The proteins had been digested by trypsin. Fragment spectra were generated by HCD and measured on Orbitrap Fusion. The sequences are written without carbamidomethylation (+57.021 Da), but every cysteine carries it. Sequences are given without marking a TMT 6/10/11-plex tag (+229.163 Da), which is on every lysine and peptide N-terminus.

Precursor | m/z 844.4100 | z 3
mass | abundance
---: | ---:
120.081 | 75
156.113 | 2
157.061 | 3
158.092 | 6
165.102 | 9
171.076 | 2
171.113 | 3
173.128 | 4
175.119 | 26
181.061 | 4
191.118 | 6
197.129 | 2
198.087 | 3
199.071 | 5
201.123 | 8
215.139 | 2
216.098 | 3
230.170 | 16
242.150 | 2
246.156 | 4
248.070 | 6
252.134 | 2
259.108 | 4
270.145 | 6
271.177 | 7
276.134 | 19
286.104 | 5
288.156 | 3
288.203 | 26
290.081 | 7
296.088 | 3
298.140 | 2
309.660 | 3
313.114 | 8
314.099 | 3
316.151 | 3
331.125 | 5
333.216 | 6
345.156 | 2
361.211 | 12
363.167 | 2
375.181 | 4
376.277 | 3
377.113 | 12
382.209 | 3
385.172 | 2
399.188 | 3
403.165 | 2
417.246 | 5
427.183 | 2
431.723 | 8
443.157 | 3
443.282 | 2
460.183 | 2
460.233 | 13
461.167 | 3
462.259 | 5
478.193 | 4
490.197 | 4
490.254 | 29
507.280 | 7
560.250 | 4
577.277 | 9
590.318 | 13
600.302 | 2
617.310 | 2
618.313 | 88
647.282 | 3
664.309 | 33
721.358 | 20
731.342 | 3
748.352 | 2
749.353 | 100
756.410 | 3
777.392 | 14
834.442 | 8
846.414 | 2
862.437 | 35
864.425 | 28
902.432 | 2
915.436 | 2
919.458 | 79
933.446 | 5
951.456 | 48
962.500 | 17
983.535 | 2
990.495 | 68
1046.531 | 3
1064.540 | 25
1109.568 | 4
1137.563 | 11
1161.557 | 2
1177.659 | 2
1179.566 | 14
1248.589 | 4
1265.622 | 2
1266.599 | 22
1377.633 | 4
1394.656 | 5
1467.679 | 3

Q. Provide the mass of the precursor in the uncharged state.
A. Evaluating 3 × (m/z − 1.00728) gives 2530.208 Da.

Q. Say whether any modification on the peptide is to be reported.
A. No, none.

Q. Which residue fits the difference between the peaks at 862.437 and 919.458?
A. A gap of 57.021 fits glycine (G), residue mass 57.021.

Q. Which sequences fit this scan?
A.
1) MEQMLGAFQSDLSSISCEIR | 99%

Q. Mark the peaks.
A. b4 = 749.353, b3 = 618.313, b6 = 919.458, imm(F) = 120.081, b7 = 990.495, y8 = 951.456, b5 = 862.437, y5 = 664.309, b2 = 490.254, y7 = 864.425, y1 = 175.119, y2 = 288.203, y9 = 1064.540, y11 = 1266.599, a4 = 721.358, internal-FQ = 276.134, a7 = 962.500, tag ion = 230.170, y6 = 777.392, y10 = 1179.566, a3 = 590.318, internal-SCE = 377.113, b1 = 361.211, b8 = 1137.563, y4 = 577.277, a5 = 834.442, internal-QSD-H2O = 313.114, internal-LS = 201.123, internal-CE = 290.081, y2-NH3 = 271.177, internal-SC = 248.070, internal-LSS-H2O = 270.145, y1-NH3 = 158.092, a1 = 333.216, y12 = 1394.656, internal-QSD = 331.125, a2 = 462.259, y3 = 417.246, y8-H2O = 933.446, internal-LS-CO = 173.128, y12-NH3 = 1377.633, a8 = 1109.568, internal-ISCE = 490.197, y4-NH3 = 560.250, b9-NH3 = 1248.589, internal-FQSD = 478.193, y5-NH3 = 647.282, y9-H2O = 1046.531, b4-H2O = 731.342, internal-SDL = 316.151, internal-LG = 171.113, internal-QS-H2O = 198.087, internal-QS = 216.098, b11 = 1467.679, internal-LSS = 288.156, y7-H2O = 846.414, internal-FQS = 363.167, internal-SDL-H2O = 298.140, b9 = 1265.622, internal-LGA = 242.150, b3-H2O = 600.302, y10-H2O = 1161.557, b6-NH3 = 902.432, internal-CEI = 403.165, internal-FQS-H2O = 345.156

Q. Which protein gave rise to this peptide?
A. Vacuolar protein sorting-associated protein 52 homolog (Vps52, O55166), residues 126 to 145.